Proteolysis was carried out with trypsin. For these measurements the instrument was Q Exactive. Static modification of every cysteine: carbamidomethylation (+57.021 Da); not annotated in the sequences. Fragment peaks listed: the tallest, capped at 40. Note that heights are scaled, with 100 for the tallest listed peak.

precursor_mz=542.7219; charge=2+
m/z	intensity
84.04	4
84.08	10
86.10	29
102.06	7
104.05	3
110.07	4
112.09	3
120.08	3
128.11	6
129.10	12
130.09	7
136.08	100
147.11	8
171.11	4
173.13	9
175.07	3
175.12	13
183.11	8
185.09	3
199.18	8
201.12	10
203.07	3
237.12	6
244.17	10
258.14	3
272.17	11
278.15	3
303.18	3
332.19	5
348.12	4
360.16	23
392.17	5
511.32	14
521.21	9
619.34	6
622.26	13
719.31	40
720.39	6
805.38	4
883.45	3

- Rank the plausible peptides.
  1. DSYPTECGR, 99%

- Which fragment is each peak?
  - 84.04: Imm-E-H2O
- 102.06: Imm-E
- 112.09: Imm-R-NH3
- 136.08: Imm-Y
- 175.07: a2
- 175.12: y1
- 203.07: b2
- 348.12: b3-H2O
- 360.16: y6 2+
- 392.17: y3
- 521.21: y4
- 622.26: y5
- 719.31: y6
Probable second peptide in the scan: VTYTSTVGQK, charge 2, m/z 542.29; its peaks: y1 147.11, b2 201.12, y3 332.19, y6 619.34, y7 720.39, y8 883.45